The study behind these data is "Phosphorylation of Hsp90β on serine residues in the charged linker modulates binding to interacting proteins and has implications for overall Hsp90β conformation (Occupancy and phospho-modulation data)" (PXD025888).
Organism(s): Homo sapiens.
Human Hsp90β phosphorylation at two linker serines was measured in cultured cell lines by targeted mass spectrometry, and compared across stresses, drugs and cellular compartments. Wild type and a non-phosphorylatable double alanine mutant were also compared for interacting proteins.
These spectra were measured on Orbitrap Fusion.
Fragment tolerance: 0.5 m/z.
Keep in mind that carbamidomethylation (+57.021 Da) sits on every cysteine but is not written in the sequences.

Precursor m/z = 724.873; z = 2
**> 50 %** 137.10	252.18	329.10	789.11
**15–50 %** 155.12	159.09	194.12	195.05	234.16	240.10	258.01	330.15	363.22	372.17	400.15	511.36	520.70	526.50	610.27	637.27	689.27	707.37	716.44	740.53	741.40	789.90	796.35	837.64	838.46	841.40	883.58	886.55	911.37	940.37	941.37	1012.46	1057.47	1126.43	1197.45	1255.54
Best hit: GK(+8)ENTDSVVMQPK(+8), probability 99%
Share of listed intensity explained: 39%; Stretches of unproven order: G1-K2, M10-Q11
Ion assignments: {"y1+": 155.12, "y2+": 252.18, "y4+": 511.36, "y5+": 610.27, "y7+": 796.35, "y8+": 911.37, "y9+": 1012.46, "y10+": 1126.43, "y11+": 1255.54, "b2+": 194.12, "b7+": 740.53, "b11+": 1197.45, "y1-H2O+": 137.10, "y2-H2O+": 234.16, "y3-NH3+": 363.22}